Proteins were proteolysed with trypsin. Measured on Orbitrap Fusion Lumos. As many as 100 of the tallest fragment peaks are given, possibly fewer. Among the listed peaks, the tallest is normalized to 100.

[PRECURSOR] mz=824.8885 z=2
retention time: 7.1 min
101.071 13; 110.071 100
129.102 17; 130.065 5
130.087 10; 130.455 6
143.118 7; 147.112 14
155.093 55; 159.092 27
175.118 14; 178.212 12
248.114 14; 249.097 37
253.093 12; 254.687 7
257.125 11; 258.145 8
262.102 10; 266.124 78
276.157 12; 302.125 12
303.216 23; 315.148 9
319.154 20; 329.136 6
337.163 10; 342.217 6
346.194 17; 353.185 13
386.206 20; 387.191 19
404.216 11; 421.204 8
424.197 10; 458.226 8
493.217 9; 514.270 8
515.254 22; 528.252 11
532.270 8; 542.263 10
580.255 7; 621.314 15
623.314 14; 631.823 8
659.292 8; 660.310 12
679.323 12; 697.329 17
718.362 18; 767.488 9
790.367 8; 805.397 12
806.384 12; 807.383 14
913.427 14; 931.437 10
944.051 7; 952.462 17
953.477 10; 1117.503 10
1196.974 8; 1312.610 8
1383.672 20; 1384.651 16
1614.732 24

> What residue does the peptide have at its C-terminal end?
Lysine [K].

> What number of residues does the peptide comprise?
Residues: 14.

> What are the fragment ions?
[(147.112, "y1 +K"), (276.157, "y2 +E"), (404.216, "y3 +Q"), (532.270, "y4 +Q"), (718.362, "y5 +W"), (805.397, "y6 +S"), (952.462, "y7 +F"), (1312.610, "y11"), (1383.672, "y12 +A"), (266.124, "b2 +HQ"), (337.163, "b3 +A"), (424.197, "b4 +S"), (697.329, "b7 +SSV"), (931.437, "b9 +FS"), (1117.503, "b10 +W"), (129.102, "y1-H2O"), (130.087, "y1-NH3"), (258.145, "y2-H2O"), (386.206, "y3-H2O"), (387.191, "y3-NH3"), (514.270, "y4-H2O"), (515.254, "y4-NH3"), (248.114, "b2-H2O"), (249.097, "b2-NH3"), (319.154, "b3-H2O"), (493.217, "b5-H2O"), (580.255, "b6-H2O"), (679.323, "b7-H2O"), (913.427, "b9-H2O"), (257.125, "int. QQ"), (315.148, "int. WQ"), (101.071, "imm(Q)"), (110.071, "imm(H)"), (159.092, "imm(W)")]

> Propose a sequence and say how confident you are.
HQASSSVFSWQQEK
Reliability: 0.99

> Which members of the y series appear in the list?
y1, y2, y3, y4, y5, y6, y7, y11 and y12.

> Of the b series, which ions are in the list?
b2, b3, b4, b7, b9 and b10.

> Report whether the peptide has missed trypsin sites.
None were missed.